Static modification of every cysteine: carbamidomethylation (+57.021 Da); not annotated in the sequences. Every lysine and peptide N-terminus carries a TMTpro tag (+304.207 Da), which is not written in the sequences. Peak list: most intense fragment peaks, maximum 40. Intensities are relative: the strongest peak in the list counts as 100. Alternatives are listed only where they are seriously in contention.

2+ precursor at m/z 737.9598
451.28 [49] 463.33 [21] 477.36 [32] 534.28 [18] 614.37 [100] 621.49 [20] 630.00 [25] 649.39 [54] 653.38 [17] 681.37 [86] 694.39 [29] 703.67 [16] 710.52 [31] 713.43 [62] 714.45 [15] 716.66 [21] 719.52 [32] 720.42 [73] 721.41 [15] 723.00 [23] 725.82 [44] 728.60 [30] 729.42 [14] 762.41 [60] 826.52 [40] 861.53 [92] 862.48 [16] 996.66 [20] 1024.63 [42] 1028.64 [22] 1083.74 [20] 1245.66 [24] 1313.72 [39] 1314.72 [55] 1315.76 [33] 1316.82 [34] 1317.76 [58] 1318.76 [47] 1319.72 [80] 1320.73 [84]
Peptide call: SSGLLVYK, firm
Modifications: only the fixed ones | Monoisotopic mass: 1473.9052 Da | Precursor error: -0.1 ppm | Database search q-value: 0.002 | From protein: Protein 4.1 (EPB41, P11171) | Position in protein: 417-424 | Organism: Homo sapiens | Neutral mass: 1473.905 Da | Order not fixed by the main ion series: G3-L4
Matched peaks: [(614.37, "y2"), (861.53, "b6"), (713.43, "y3"), (762.41, "b5"), (649.39, "b4"), (451.28, "y1 or a2"), (1024.63, "b7"), (826.52, "y4"), (728.60, "precursor-18^2"), (996.66, "y6"), (1083.74, "y7"), (862.48, "b6 M+1"), (714.45, "y3 M+1")]

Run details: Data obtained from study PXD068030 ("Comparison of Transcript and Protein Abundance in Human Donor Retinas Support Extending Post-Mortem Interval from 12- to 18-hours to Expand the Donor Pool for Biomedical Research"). Organism: Homo sapiens. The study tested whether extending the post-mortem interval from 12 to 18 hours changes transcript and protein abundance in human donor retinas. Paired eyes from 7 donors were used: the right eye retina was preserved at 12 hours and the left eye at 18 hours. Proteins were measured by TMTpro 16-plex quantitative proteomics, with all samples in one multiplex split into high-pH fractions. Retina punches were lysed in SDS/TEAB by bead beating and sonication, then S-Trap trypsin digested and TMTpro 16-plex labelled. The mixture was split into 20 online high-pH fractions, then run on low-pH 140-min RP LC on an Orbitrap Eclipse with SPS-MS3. Recorded for this sample: material: retina (macular punch inferior to fovea); mixed in multiplex: post-mortem interval 12 h and 18 h, 7 donors; fraction: high pH fraction 33% acetonitrile. The digesting enzyme was trypsin. Mass spectrometer Orbitrap Eclipse, fragmentation CID. MS2 resolution: low (0.5 m/z tolerance).